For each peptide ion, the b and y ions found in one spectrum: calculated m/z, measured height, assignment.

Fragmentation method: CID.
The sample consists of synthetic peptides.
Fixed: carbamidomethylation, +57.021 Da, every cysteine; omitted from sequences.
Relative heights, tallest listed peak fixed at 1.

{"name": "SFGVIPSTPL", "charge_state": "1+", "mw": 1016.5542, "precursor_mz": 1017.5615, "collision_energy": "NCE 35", "mz": [330.202, 391.198, 504.282, 514.287, 601.334, 627.371, 688.366, 726.440, 783.461, 789.414, 886.467, 930.529], "rel_int": [0.01, 0.02, 0.09, 0.70, 0.02, 0.12, 0.04, 0.01, 0.05, 1.00, 0.03, 0.03], "label": ["y3", "b4", "b5", "y5", "b6", "y6", "b7", "y7", "y8", "b8", "b9", "y9"]}

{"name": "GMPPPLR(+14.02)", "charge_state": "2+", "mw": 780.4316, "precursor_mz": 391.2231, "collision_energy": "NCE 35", "mz": [189.135, 248.666, 286.122, 297.192, 302.219, 362.712, 383.175, 496.324, 593.312], "rel_int": [0.06, 0.01, 0.03, 1.00, 0.01, 0.02, 0.07, 0.02, 0.09], "label": ["y1", "y4(2+)", "b3", "y5(2+)", "y2", "y6(2+)", "b4", "y4", "b6"]}

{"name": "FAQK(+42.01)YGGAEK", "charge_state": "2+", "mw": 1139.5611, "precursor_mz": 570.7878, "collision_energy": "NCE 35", "mz": [219.113, 276.155, 347.193, 397.695, 404.214, 461.235, 461.735, 497.254, 517.277, 624.299, 680.340, 737.362, 794.404, 865.420, 922.463, 993.500, 994.463], "rel_int": [0.11, 0.04, 0.15, 0.04, 0.10, 0.45, 1.00, 0.21, 0.31, 0.74, 0.20, 0.04, 0.63, 0.05, 0.36, 0.05, 0.15], "label": ["b2", "y2", "y3", "b7(2+)", "y4", "y5", "y8(2+)", "y9(2+)", "b4", "y6", "b5", "b6", "y7", "b8", "y8", "y9", "b9"]}